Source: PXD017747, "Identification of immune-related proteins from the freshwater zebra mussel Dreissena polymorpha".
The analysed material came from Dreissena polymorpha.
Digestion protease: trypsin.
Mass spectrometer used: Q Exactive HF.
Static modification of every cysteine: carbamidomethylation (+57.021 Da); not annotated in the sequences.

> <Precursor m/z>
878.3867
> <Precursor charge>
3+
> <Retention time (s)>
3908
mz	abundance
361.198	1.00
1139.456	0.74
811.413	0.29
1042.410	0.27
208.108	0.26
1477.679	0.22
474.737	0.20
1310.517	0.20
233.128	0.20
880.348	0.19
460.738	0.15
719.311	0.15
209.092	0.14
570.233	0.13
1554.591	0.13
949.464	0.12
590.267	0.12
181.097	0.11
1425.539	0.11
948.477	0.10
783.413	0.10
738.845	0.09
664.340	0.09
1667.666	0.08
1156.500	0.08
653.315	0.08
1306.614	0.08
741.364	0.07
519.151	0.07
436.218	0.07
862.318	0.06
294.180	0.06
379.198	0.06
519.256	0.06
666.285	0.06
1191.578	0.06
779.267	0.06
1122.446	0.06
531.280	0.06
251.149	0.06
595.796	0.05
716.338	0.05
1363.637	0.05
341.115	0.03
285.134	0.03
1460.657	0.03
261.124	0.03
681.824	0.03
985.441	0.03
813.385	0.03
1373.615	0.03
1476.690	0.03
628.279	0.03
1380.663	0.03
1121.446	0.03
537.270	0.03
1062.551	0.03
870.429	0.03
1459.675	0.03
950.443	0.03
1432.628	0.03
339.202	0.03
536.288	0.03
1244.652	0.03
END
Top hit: QPIGGTQFHLEDGNPYCENDWR (confident, 99%)
Formula: C114H161N33O38S
Mass error: -0.7 ppm
Share of listed intensity explained: 82%
Cleavages seen: 11 of 21
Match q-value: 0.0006
Precursor neutral mass: 2632.138 Da
Residues whose order the peaks leave open: Q1-I3, G4-H9, Y16-C17, N19-D20, W21-R22
Ions assigned: 208.108 -> b2-H2O | 209.092 -> b2-NH3 | 233.128 -> internal PY-CO | 251.149 -> internal HL | 261.124 -> internal PY | 285.134 -> internal FH | 339.202 -> b3 | 361.198 -> y2 | 379.198 -> b4-NH3 | 436.218 -> b5-NH3 | 474.737 -> b9-H2O++ | 519.151 -> internal CEND | 531.280 -> b10-H2O++ | 536.288 -> b6-H2O | 537.270 -> b6-NH3 | 570.233 -> y8++ | 590.267 -> y4 | 595.796 -> b11-H2O++ | 653.315 -> b12-H2O++ | 664.340 -> b7-H2O | 681.824 -> b13-H2O++ | 719.311 -> y5 | 738.845 -> b14-H2O++ | 779.267 -> internal PYCEND | 811.413 -> b8-H2O | 862.318 -> y6-NH3 | 948.477 -> b9-H2O | 949.464 -> b9-NH3 | 1042.410 -> y7 | 1062.551 -> b10-NH3 | 1121.446 -> y8-H2O | 1122.446 -> y8-NH3 | 1139.456 -> y8 | 1191.578 -> b11-NH3 | 1306.614 -> b12-NH3 | 1310.517 -> y10 | 1363.637 -> b13-NH3 | 1380.663 -> b13 | 1425.539 -> y11 | 1476.690 -> b14-H2O | 1477.679 -> b14-NH3 | 1554.591 -> y12 | 1667.666 -> y13